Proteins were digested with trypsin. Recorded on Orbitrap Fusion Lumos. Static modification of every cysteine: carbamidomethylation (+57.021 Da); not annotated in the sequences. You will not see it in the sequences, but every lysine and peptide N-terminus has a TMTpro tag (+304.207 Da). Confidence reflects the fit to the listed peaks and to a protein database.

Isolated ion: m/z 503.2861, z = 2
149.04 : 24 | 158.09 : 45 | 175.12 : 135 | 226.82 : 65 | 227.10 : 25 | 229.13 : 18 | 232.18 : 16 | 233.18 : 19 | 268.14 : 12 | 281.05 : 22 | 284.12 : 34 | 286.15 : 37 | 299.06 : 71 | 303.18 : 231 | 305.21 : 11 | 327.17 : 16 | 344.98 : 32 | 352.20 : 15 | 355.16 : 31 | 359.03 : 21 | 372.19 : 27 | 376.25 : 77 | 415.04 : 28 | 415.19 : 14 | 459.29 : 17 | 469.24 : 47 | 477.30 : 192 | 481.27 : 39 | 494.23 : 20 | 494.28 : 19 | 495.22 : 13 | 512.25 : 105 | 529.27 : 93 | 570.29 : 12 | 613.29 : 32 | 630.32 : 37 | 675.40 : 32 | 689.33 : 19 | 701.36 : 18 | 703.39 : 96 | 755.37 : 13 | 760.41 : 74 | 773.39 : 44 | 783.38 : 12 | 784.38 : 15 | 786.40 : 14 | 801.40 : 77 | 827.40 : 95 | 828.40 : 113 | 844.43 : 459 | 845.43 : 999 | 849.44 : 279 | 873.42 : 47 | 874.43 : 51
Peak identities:
| m/z | ion |
|---|---|
| 175.12 | y1 |
| 303.18 | y3 |
| 529.27 | y5 |
| 630.32 | y6 |
| 376.25 | b1 |
| 477.30 | b2 |
| 703.39 | b4 |
| 760.41 | b5 |
| 158.09 | y1-NH3 |
| 229.13 | y2-NH3 |
| 286.15 | y3-NH3 |
| 415.19 | y4-NH3 |
| 512.25 | y5-NH3 |
| 613.29 | y6-NH3 |
| 459.29 | b2-H2O |
| 675.40 | a4 |
| 494.28 | prec-H2O++ |
| 284.12 | int PEG |
| 355.16 | int PEGA |
| 305.21 | tag ion |
Top hit: ATPEGAR - confident
Formula: C36[13C]7H73N11[15N]2O14 | Error: +0.1 ppm | Observed mass: 1004.558 Da